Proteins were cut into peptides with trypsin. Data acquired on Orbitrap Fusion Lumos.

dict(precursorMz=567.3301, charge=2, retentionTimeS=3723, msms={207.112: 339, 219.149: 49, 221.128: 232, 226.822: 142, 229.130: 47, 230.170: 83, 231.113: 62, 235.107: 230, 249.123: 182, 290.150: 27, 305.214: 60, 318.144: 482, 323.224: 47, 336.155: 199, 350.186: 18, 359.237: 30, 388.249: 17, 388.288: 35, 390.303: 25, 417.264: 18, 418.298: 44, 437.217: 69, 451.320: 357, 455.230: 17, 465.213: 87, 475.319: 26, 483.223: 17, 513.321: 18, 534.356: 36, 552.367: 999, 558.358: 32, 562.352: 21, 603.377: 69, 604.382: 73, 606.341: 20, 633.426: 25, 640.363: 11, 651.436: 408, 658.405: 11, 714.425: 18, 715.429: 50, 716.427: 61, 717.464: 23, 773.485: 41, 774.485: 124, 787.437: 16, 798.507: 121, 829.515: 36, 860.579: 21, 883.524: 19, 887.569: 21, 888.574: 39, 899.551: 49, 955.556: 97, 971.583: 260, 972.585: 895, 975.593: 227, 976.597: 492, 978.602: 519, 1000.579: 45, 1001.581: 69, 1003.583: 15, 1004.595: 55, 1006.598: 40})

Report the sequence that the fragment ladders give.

The precursor appears at m/z 567.3301 with charge 2+; its neutral mass is 1132.646 Da.

y series from the C-terminal end, starting value H2O + H+ (19.018):
y1 451.320: +432.302 = K(+304.21)
y2 552.367: +101.047 = T
y3 651.436: +99.069 = V
y4 798.507: +147.071 = F
y5 899.551: +101.044 = T
Intact peptide (MH+) less the final y ion: 234.10 = maybe A + Y, or F + S, or H + P; order not shown

b ladder from the N-terminus, baseline proton = 1.007:
b2 235.107: +234.100 = maybe A + Y, or F + S, or H + P; order not shown
b3 336.155: +101.048 = T
b4 483.223: +147.068 = F
Mass difference, last b ion to MH+ minus H2O: 632.42 = a gap of unknown composition

Putting the steps together: <gap 234.100>TFVTK[TMTpro]. This is not a full sequence.

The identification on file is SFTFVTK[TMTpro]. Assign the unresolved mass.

234.100 = SF (calculated 234.100)
The peptide's calculated mass is 1132.645 Da.

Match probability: 99%
Peak labels:
| m/z | ion |
|---|---|
| 207.112 | a2 |
| 221.128 | int(FT-28) |
| 231.113 | int(FT-18) |
| 235.107 | b2 |
| 249.123 | int(FT) |
| 305.214 | tag ion |
| 318.144 | b3-18 |
| 336.155 | b3 |
| 451.320 | y1 |
| 455.230 | a4 |
| 465.213 | b4-18 |
| 483.223 | b4 |
| 534.356 | y2-18 |
| 552.367 | y2 |
| 633.426 | y3-18 |
| 651.436 | y3 |
| 798.507 | y4 |
| 899.551 | y5 |